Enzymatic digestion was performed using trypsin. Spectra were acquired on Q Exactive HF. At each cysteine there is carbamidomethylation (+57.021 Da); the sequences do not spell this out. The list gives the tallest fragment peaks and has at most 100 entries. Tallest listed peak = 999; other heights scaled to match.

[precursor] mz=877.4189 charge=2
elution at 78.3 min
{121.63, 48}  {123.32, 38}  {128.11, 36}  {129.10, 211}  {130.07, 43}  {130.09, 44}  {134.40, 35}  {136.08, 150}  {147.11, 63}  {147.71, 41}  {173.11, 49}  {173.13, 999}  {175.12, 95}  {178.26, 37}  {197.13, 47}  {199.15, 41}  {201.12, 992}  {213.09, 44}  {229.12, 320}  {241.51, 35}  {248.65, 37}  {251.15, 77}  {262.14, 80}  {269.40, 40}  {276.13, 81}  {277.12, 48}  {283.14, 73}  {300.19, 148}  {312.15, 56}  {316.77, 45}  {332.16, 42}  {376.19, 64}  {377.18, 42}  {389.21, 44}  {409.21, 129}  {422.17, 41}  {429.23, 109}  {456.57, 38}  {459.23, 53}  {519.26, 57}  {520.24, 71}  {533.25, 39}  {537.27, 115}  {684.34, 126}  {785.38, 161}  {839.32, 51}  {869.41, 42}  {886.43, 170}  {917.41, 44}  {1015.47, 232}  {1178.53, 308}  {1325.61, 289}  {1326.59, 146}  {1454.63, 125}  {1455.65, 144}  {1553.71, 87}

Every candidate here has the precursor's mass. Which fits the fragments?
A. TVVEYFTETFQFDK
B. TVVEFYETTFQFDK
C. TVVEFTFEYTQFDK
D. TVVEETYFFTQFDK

Choose B, TVVEFYETTFQFDK.

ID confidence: 99%
Peaks accounted for: y(1)-H2O at 129.10, y(1)-NH3 at 130.09, imm(Y) at 136.08, y(1) at 147.11, a(2) at 173.13, internal-VV at 199.15, b(2) at 201.12, internal-VE at 229.12, y(2) at 262.14, internal-FQ at 276.13, internal-EF at 277.12, b(3) at 300.19, internal-VEF at 376.19, internal-TFQ at 377.18, y(3) at 409.21, b(4) at 429.23, y(4)-H2O at 519.26, y(4)-NH3 at 520.24, y(4) at 537.27, y(5) at 684.34, y(6) at 785.38, y(7)-NH3 at 869.41, y(7) at 886.43, y(8) at 1015.47, y(9) at 1178.53, y(10) at 1325.61, y(11) at 1454.63, y(12) at 1553.71